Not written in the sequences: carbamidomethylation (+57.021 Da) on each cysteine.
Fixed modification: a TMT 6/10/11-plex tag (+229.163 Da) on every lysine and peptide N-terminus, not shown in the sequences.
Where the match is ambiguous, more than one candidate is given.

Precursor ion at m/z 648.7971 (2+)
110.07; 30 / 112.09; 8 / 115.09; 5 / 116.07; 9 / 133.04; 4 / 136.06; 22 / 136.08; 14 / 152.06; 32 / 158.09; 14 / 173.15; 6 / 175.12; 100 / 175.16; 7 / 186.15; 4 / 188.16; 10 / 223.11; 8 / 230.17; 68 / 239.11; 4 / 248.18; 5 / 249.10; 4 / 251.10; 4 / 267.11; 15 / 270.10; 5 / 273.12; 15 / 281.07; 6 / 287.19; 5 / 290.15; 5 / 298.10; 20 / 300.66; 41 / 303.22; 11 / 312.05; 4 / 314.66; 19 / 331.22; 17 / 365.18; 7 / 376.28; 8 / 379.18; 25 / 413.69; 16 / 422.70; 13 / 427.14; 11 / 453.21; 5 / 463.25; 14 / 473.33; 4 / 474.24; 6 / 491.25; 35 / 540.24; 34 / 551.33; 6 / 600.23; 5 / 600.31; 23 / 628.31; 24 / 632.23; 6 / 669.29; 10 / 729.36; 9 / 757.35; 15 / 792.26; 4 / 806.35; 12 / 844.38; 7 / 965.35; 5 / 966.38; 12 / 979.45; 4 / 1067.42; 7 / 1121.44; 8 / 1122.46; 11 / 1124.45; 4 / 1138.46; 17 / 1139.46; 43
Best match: TCHESYDR (almost certain)
Molecular formula: C50[13C]4H82N15[15N]O19S
Monoisotopic mass: 1295.5767 Da
Precursor mass error: +2.2 ppm
Share of listed intensity explained: 65%
Cleavages seen: 7 of 7
Protein match: Mannosyl-oligosaccharide 1,2-alpha-mannosidase IB (Man1a2, P39098)
Location: 493-500
Protein's organism: Mus musculus
Residues whose order the peaks leave open: none
Ion assignments: 175.12 is y1 | 290.15 is y2 | 453.21 is y3 | 540.24 is y4 | 669.29 is y5 | 806.35 is y6 | 966.38 is y7 | 331.22 is b1 | 491.25 is b2 | 628.31 is b3 | 757.35 is b4 | 379.18 is b4²⁺ | 844.38 is b5 | 422.70 is b5²⁺ | 158.09 is y1-NH3 | 273.12 is y2-NH3 | 413.69 is b5-H2O²⁺ | 303.22 is a1 | 463.25 is a2 | 600.31 is a3 | 729.36 is a4 | 223.11 is int. SY-CO | 239.11 is int. HE-CO | 249.10 is int. HE-H2O | 251.10 is int. SY | 267.11 is int. HE | 270.10 is int. CH-CO | 298.10 is int. CH | 427.14 is int. CHE | 110.07 is imm. H | 112.09 is imm. R-NH3 | 133.04 is imm. C(cam) | 136.08 is imm. Y | 230.17 is intact tag

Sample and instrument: Sample organism: Mus musculus.